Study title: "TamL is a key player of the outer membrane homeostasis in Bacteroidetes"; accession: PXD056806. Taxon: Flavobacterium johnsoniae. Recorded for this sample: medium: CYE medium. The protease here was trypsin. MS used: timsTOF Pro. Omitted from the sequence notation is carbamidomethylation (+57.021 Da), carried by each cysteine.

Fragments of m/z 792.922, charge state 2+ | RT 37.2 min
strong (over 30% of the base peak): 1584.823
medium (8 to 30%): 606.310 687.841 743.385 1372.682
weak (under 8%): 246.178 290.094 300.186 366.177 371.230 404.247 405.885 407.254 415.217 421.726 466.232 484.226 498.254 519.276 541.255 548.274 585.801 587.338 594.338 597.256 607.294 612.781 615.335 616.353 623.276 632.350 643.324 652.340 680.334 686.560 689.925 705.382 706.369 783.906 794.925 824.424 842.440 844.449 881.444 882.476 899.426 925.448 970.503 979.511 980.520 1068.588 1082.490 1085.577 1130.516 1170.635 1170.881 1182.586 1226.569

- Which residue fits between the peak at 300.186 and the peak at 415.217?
  The peaks are 115.031 apart, matching aspartate (D) with residue mass 115.027.

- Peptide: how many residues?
  The peptide has 15 residues.

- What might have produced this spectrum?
  VLSDSIQHVSDSAVK, probability 90%

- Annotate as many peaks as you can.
  y2 = 246.178; b3 = 300.186; y4 = 404.247; b4 = 415.217; y8++ = 421.726; y5 = 519.276; y11++ = 585.801; a6 = 587.338; y6 = 606.310; b6 = 615.335; y12++ = 643.324; y7 = 705.382; b7 = 743.385; parent-H2O++ = 783.906; y8-H2O = 824.424; y8 = 842.440; y9 = 970.503; b9 = 979.511; b9 13C = 980.520; y13 = 1372.682; parent = 1584.823